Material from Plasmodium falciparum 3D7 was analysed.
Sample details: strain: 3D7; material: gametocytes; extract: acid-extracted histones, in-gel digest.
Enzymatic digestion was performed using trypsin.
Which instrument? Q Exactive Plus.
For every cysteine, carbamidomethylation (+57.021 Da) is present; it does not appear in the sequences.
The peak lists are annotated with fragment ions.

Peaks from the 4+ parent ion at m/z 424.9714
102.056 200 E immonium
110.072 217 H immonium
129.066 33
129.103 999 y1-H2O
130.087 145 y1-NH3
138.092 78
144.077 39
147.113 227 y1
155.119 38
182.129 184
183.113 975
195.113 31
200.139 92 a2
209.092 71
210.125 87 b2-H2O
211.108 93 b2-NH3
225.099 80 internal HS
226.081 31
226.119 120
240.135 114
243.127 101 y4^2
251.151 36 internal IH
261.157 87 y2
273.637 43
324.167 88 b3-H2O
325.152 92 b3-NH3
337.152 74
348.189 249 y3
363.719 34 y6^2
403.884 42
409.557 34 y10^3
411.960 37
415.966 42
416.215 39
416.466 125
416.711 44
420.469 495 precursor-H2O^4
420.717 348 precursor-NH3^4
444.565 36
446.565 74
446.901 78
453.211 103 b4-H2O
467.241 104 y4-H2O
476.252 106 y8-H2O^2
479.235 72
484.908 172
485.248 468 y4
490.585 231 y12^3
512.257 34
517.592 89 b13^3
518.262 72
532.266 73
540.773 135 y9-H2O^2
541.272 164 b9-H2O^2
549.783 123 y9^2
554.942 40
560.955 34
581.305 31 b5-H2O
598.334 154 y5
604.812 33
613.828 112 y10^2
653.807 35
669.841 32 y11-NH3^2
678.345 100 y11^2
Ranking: {"QVNEKEENKIHSNK": 0.99}
PTMs: none; Chemical formula: C70H117N23O26; Theoretical neutral mass: 1695.8540 Da; Precursor error: +1.5 ppm; Intensity explained: 66%; Bond coverage: 10 of 13; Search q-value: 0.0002; Neutral mass: 1695.856 Da